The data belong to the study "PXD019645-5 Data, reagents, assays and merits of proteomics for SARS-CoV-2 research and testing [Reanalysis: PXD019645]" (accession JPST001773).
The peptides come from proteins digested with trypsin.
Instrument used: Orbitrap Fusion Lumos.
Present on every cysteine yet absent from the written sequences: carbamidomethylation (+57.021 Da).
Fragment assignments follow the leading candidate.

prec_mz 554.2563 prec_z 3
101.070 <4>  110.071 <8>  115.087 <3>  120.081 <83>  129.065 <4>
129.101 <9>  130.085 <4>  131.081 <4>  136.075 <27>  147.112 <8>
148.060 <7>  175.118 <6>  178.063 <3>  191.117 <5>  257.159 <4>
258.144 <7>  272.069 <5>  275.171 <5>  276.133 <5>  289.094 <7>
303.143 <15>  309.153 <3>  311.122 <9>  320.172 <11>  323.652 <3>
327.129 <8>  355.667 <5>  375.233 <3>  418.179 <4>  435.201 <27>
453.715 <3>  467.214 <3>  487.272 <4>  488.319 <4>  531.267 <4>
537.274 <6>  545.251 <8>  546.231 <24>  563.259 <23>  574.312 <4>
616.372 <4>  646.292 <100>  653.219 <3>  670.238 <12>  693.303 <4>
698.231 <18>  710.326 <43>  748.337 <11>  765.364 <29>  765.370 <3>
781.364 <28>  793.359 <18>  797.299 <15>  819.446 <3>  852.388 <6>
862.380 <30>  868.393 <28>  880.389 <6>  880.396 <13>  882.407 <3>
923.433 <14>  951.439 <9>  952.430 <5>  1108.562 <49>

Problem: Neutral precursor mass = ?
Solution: 1659.747 Da; that is (m/z − 1.00728) times 3.

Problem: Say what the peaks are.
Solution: 147.112 is y1+ +K, 275.171 is y2+ +Q, 435.201 is y3+ +C, 563.259 is y4+ +Q, 710.326 is y5+ +F, 355.667 is y5++, 781.364 is y6+ +A, 868.393 is y7+ +S, 320.172 is b2+ +YR, 531.267 is b4+ +PN, 646.292 is b5+ +D, 323.652 is b5++, 793.359 is b6+ +F, 880.396 is b7+ +S, 129.101 is y1-H2O+, 130.085 is y1-NH3+, 257.159 is y2-H2O+, 258.144 is y2-NH3+, 545.251 is y4-H2O+, 546.231 is y4-NH3+, 693.303 is y5-NH3+, 303.143 is b2-NH3+, 862.380 is b7-H2O+, 467.214 is b8-H2O++, 765.364 is a6+, 276.133 is internal FQ, 289.094 is internal QC, 327.129 is internal PND, 101.070 is imm. Q, 120.081 is imm. F, 136.075 is imm. Y

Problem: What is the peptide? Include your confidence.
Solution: YRPNDFSAFQCQK (99%)

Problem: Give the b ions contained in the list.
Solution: b2, b4, b5, b6 and b7.